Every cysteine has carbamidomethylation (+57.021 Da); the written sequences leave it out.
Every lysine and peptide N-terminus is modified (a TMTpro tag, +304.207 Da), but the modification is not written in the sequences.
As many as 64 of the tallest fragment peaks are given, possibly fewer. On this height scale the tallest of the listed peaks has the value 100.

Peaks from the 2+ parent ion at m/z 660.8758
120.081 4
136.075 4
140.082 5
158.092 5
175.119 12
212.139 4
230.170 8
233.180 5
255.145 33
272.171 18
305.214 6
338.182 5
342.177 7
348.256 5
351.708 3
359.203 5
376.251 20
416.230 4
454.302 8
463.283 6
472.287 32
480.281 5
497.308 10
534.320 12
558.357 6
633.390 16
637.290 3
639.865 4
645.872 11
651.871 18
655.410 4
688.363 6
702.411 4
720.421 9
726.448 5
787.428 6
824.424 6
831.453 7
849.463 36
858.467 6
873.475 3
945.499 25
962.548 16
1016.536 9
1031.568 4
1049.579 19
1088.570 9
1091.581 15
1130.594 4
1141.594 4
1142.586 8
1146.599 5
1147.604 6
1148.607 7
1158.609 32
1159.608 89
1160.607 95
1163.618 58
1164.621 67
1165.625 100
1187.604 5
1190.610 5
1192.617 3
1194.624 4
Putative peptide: ASAVSELSPR - near certain
Mods: only the fixed ones | Formula: C50[13C]7H98N14[15N]2O19 | Monoisotopic mass: 1319.7370 Da | Intensity explained: 34% | From protein: Thyroid hormone receptor-associated protein 3 (THRAP3, Q9Y2W1) | Position in protein: 236-245 | Taxon: Homo sapiens | Measured neutral mass: 1319.737 Da | Order not shown by the fragments: none
Matched peaks:
120.081 4 ?
136.075 4 ?
140.082 5 ?
158.092 5 y1-NH3+
175.119 12 y1+
212.139 4 ?
230.170 8 ?
233.180 5 ?
255.145 33 y2-NH3+
272.171 18 y2+
305.214 6 whole tag
338.182 5 ?
342.177 7 y3-NH3+
348.256 5 a1+
351.708 3 ?
359.203 5 y3+
376.251 20 b1+
416.230 4 ?
454.302 8 ?
463.283 6 b2+
472.287 32 y4+
480.281 5 ?
497.308 10 ?
534.320 12 b3+
558.357 6 ?
633.390 16 b4+
637.290 3 ?
639.865 4 ?
645.872 11 ?
651.871 18 precursor-H2O++
655.410 4 ?
688.363 6 y6+
702.411 4 b5-H2O+
720.421 9 b5+
726.448 5 ?
787.428 6 y7+
824.424 6 ?
831.453 7 b6-H2O+
849.463 36 b6+
858.467 6 y8+
873.475 3 ?
945.499 25 y9+
962.548 16 b7+
1016.536 9 ?
1031.568 4 b8-H2O+
1049.579 19 b8+
1088.570 9 ?
1091.581 15 ?
1130.594 4 ?
1141.594 4 ?
1142.586 8 ?
1146.599 5 ?
1147.604 6 ?
1148.607 7 ?
1158.609 32 ?
1159.608 89 ?
1160.607 95 ?
1163.618 58 ?
1164.621 67 ?
1165.625 100 ?
1187.604 5 ?
1190.610 5 ?
1192.617 3 ?
1194.624 4 ?

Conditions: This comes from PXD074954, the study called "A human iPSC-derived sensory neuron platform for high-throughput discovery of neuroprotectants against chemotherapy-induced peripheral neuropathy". The sample under study is from Homo sapiens. SDS lysis, reduction/alkylation, methanol/chloroform precipitation, Lys-C/trypsin digestion, Fe-NTA phosphopeptide enrichment, TMTpro 18plex labelling, high-pH reversed-phase fractionation into 24 fractions, LC-MS/MS on Orbitrap Ascend. Sample conditions: run type: fraction series; extract: Fe-NTA phosphopeptide enrichment; fraction: 21. Proteolysis was carried out with trypsin. Spectra from Orbitrap Ascend, fragmentation method HCD.